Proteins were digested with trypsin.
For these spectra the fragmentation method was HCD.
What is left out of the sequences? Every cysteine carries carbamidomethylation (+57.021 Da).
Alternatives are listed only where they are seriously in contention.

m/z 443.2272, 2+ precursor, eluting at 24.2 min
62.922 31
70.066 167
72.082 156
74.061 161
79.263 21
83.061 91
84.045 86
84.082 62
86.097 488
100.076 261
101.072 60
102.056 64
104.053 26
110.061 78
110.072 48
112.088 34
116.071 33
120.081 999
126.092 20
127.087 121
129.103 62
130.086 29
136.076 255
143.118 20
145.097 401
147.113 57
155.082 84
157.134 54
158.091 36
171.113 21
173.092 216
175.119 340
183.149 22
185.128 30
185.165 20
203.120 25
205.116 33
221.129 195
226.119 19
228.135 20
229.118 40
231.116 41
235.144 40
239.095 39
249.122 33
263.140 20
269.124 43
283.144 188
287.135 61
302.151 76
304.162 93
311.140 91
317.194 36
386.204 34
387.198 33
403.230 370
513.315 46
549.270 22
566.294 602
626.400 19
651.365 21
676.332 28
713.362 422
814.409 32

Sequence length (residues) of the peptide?
It has 7 residues.

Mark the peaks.
V immonium (72.08) | T immonium (74.06) | E-H2O immonium (84.05) | E immonium (102.06) | R-NH3 immonium (112.09) | F immonium (120.08) | Y immonium (136.08) | a2 (145.10) | b2-H2O (155.08) | y1-NH3 (158.09) | b2 (173.09) | y1 (175.12) | internal TF-CO (221.13) | internal VE (229.12) | internal YV-CO (235.14) | internal TF (249.12) | internal YV (263.14) | internal FY-CO (283.14) | y2-NH3 (287.14) | b3-H2O (302.15) | y2 (304.16) | internal FY (311.14) | y3-NH3 (386.20) | y3 (403.23) | y4-NH3 (549.27) | y4 (566.29) | y5 (713.36) | y6 (814.41)

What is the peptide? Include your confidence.
* ATFYVER, probability 99%

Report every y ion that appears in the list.
y1, y2, y3, y4, y5 and y6.

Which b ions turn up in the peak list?
b2.